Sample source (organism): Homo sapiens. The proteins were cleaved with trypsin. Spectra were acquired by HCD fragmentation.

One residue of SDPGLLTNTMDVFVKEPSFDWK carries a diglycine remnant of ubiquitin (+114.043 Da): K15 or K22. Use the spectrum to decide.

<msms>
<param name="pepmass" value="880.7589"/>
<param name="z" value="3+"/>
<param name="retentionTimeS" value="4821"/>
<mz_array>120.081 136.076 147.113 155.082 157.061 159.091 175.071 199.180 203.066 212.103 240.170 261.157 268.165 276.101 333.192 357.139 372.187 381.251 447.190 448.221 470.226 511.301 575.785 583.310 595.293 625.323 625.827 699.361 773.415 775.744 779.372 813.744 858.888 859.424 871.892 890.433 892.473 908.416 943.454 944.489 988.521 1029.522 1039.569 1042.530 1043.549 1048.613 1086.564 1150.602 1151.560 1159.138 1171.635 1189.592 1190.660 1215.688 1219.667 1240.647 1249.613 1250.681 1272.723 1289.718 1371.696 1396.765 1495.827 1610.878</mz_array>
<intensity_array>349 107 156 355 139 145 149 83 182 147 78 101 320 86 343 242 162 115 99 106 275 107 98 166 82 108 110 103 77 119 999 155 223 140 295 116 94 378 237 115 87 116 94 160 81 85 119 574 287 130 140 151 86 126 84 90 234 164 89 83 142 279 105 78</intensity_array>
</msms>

The position is K15, as in SDPGLLTNTMDVFVK[GG]EPSFDWK. y2 at 333.192, y6 at 779.372 and y7 at 908.416: consistent with K15, not with K22.

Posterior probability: 99%
Identified fragments: y1 +K at 147.113 | y2 +W at 333.192 | y3 +D at 448.221 | y4 +F at 595.293 | y6 +PS at 779.372 | y7 +E at 908.416 | y8(2+) +K[GG] at 575.785 | y9 +V at 1249.613 | y9(2+) at 625.323 | b2 +SD at 203.066 | b4 +PG at 357.139 | b5 +L at 470.226 | b6 +L at 583.310 | a2 at 175.071 | int(PGL) at 268.165 | int(PGLL) at 381.251 | int(TMDV) at 447.190 | imm F at 120.081 | imm W at 159.091 | y9(2+) iso1 at 625.827